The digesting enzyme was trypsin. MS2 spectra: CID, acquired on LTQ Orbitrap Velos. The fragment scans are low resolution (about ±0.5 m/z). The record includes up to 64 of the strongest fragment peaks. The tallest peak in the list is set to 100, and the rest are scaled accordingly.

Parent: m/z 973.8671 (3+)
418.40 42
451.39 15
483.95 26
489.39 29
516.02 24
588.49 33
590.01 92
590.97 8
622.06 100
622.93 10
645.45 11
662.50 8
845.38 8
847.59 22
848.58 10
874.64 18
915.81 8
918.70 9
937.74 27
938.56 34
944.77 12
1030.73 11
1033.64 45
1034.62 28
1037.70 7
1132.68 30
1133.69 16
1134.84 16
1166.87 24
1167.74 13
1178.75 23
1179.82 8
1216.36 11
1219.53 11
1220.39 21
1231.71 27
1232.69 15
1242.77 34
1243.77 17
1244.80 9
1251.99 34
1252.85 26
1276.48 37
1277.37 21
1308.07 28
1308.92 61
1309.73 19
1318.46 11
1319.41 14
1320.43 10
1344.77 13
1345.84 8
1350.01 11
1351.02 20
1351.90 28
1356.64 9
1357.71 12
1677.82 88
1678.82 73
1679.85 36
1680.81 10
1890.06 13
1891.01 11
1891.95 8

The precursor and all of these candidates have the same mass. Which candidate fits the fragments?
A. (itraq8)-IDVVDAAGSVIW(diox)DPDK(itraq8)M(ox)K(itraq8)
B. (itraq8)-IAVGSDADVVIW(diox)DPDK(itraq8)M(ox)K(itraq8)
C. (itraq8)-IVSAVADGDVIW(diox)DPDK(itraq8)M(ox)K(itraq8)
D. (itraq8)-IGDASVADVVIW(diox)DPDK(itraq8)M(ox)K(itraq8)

Which one? B, (itraq8)-IAVGSDADVVIW(diox)DPDK(itraq8)M(ox)K(itraq8). Count of matched b and y ions: 16 for A, 22 for B, 15 for C and 18 for D.

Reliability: fairly high
Peak assignments:
y1	451.39
y3	1030.73
y3^2	516.02
y5	1242.77
y5^2	622.06
y6	1357.71
y8^2	845.38
y15^2	1166.87
y16^2	1216.36
y17^2	1251.99
b1	418.40
b2	489.39
b3	588.49
b4	645.45
b6	847.59
b7	918.70
b8	1033.64
b9	1132.68
b10	1231.71
b11	1344.77
b13	1677.82
b15	1890.06
b6 isotope	848.58
b8 isotope	1034.62
b9 isotope	1133.69
b10 isotope	1232.69
y5 isotope	1243.77
b11 isotope	1345.84
b13 isotope	1678.82
b15 isotope	1891.01